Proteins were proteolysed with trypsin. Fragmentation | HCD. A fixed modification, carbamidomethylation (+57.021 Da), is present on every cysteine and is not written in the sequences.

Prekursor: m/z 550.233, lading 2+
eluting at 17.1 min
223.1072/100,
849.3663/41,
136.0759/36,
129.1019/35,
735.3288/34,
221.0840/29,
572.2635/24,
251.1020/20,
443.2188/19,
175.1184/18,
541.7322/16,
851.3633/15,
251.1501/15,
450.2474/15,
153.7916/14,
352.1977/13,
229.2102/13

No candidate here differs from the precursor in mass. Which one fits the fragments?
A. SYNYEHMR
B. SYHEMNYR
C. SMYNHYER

A = SYNYEHMR.

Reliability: almost certain
Assigned peaks:
175.1184: y(1)
443.2188: y(3)
572.2635: y(4)
735.3288: y(5)
849.3663: y(6)
251.1020: b(2)
223.1072: a(2)
541.7322: precursor-NH3 2+
136.0759: imm Y